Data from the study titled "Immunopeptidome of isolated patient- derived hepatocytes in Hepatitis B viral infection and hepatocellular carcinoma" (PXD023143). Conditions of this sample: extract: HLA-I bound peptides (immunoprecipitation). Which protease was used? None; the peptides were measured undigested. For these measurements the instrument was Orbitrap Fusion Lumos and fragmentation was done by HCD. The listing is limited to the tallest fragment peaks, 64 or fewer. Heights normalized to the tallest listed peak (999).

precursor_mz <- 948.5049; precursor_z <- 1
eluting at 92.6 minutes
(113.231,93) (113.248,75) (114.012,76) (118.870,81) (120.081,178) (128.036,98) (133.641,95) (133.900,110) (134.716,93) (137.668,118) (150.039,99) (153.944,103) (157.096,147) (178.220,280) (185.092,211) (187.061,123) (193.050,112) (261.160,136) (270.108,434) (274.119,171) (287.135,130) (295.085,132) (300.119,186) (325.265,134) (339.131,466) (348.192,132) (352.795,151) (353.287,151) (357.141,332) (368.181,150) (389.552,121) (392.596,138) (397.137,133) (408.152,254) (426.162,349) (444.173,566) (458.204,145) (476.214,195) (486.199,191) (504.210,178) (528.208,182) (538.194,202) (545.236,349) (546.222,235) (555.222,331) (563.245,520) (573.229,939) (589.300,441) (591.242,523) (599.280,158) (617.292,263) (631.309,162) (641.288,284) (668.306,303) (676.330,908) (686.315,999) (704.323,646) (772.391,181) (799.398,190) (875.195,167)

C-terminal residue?
L/I = leucine or isoleucine.

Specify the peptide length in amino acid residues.
9 residues.

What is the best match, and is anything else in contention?
  SPDGSFLLI (confidence 0.99)

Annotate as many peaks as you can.
120.081 (Imm-F); 157.096 (a2); 185.092 (b2); 270.108 (internal PDG); 300.119 (b3); 339.131 (b4-H2O); 348.192 (internal SFL); 357.141 (b4); 426.162 (b5-H2O); 444.173 (b5); 504.210 (internal PDGSF); 563.245 (a6); 573.229 (b6-H2O); 591.242 (b6); 617.292 (internal PDGSFL); 676.330 (a7); 686.315 (b7-H2O); 704.323 (b7); 799.398 (b8-H2O)